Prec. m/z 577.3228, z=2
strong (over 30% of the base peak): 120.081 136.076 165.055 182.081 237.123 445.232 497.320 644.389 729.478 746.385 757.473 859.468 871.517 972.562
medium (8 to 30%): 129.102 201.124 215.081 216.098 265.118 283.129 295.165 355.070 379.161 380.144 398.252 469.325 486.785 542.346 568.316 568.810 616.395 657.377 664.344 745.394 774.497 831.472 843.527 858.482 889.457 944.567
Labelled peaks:
mz,ion
182.081,y1 +Y
283.129,y2 +T
398.252,b3 +RLQ
497.320,b4 +V
644.389,b5 +F
757.473,b6 +L
871.517,b7 +N
972.562,b8 +T
486.785,b8^2
265.118,y2-H2O
379.161,y3-H2O
380.144,y3-NH3
469.325,a4
616.395,a5
729.478,a6
944.567,a8
568.316,prec-H2O^2
568.810,prec-NH3^2
216.098,internal NT
120.081,immonium F
136.076,immonium Y
Putative peptide: RLQVFLNTY
Conf.: 99%
Other possibilities: none
PTMs: none
Share of listed intensity explained: 66%
Bond coverage: 6 of 8
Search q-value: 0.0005
Order taken from the database: R1-Q3

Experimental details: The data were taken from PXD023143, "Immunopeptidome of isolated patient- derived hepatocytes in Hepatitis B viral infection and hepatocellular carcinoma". Organism(s): Homo sapiens. Sample conditions: extract: HLA-I bound peptides (immunoprecipitation). Digestion protocol: none (no protease). Which instrument and fragmentation? Orbitrap Fusion Lumos and HCD.